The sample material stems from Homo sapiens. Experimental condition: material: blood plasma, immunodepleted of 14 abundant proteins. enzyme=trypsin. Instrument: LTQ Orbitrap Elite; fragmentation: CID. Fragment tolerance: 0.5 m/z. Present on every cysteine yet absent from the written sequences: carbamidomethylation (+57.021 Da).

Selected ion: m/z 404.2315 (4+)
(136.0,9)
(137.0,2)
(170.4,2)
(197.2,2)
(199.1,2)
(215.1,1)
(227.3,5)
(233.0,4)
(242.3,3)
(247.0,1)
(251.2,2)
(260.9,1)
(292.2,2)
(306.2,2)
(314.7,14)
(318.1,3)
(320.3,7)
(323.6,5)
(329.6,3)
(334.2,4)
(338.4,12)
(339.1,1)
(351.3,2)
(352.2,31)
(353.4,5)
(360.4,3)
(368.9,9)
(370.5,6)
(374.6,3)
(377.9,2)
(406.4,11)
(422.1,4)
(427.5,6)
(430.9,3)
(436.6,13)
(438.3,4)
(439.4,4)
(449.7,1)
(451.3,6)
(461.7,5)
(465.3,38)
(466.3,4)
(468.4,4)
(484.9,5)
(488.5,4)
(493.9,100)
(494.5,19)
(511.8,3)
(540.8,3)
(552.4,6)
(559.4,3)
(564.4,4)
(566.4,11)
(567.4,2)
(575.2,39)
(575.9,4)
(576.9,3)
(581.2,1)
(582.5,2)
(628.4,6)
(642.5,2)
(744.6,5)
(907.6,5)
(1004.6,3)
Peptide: LKKPVAFSDYIHPV - confident, 99%
PTMs: none | Chemical formula: C78H120N18O19 | Bonds covered: 6 of 13 | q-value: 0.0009 | Protein's organism: Homo sapiens | Neutral mass: 1612.897 Da | Peptide ends: one end was not made by the enzyme | Order not shown by the fragments: L1-K2, K3-V5, A6-S8, H12-V14
Labelled peaks: {"y3": 352.2, "y4": 465.3, "y5": 628.4, "y5++": 314.7, "b2": 242.3, "b5": 566.4, "b8++": 436.6, "b9++": 493.9, "b10++": 575.2, "y3-H2O": 334.2, "b9-H2O++": 484.9, "Y immonium": 136.0, "y3 M+1": 353.4, "y4 M+1": 466.3, "b5 M+1": 567.4}